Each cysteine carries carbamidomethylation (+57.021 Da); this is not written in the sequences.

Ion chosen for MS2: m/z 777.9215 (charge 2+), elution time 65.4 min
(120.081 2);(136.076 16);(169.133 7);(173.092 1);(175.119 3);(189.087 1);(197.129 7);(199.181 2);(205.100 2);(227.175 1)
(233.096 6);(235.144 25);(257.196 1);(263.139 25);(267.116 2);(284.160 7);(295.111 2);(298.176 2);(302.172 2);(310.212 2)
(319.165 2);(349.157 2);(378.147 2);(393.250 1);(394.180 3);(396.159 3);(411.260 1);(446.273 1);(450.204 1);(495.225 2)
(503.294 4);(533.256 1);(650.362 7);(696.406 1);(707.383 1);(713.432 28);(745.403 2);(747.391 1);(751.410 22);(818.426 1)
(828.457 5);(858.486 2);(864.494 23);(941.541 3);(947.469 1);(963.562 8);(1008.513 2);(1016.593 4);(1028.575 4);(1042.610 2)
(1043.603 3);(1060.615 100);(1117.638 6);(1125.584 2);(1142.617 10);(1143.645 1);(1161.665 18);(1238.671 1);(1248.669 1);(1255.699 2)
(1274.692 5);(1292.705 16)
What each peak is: y1 at 175.119, y4 at 446.273, y5 at 503.294, y6 at 650.362, y7 at 751.410, y8 at 864.494, y9 at 963.562, y10 at 1060.615, y11 at 1161.665, y12 at 1292.705, b2 at 263.139, b3 at 394.180, b4 at 495.225, y10-H2O at 1042.610, y11-H2O at 1143.645, y12-H2O at 1274.692, a2 at 235.144, PV-CO internal at 169.133, PV internal at 197.129, MT-CO internal at 205.100, MT internal at 233.096, YM-CO internal at 267.116, YM internal at 295.111, TPV internal at 298.176, PVI internal at 310.212, YMT-H2O internal at 378.147, YMT internal at 396.159, TPVI internal at 411.260, Imm-F at 120.081, Imm-Y at 136.076
Plausible peptides:
#1 VYMTPVITFGTGLR	0.99
Calculated monoisotopic mass: 1553.8276 Da | Share of listed intensity explained: 75% | Backbone bonds with an ion: 10 of 13 | Stretches of unproven order: V1-Y2, T11-L13

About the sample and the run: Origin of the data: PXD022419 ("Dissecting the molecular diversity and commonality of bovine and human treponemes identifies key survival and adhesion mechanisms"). Sample details: organism: Treponema phagedenis; material: cell pellet. Peptides were generated by digestion with trypsin. For these measurements the instrument was Q Exactive.